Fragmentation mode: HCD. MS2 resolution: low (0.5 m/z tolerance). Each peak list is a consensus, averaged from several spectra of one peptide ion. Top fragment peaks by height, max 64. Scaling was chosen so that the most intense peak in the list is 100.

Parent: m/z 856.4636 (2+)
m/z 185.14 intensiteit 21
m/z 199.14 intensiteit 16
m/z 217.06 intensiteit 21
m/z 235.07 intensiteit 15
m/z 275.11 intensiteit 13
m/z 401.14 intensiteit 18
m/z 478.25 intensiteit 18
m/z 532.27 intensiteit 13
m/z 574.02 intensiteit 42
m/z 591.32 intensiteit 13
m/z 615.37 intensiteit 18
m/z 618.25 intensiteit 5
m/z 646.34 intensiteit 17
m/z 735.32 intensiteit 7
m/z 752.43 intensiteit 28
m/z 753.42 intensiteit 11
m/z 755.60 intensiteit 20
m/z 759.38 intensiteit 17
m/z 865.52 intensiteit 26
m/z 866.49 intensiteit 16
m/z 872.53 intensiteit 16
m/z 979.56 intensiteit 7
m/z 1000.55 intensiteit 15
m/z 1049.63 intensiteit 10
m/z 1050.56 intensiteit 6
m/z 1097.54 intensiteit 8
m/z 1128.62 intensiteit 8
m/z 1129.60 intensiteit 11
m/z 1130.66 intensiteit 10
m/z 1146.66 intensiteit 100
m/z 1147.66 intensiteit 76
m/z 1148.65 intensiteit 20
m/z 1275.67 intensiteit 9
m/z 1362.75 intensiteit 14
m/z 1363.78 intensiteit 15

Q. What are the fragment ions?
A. 275.11 y2+ | 615.37 y5+ | 752.43 y6+ | 865.52 y7+ | 1049.63 y9+ | 1146.66 y10+ | 574.02 y10++ | 1275.67 y11+ | 1362.75 y12+ | 755.60 y13++ | 1097.54 b10+ | 735.32 y6-NH3+ | 1128.62 y10-H2O+ | 1129.60 y10-NH3+ | 185.14 b2-H2O+ | 753.42 y6+ M+1 | 866.49 y7+ M+1 | 1050.56 y9+ M+1 | 1130.66 y10-NH3+ M+1 | 1147.66 y10+ M+1

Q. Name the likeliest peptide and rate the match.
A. MAFSEPAILHNLLQK, 0.99

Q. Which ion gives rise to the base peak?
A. The annotation at m/z 1146.66 is y10+, which stands for the last 10 residues (PAILHNLLQK), charge 1+.

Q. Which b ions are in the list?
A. b10.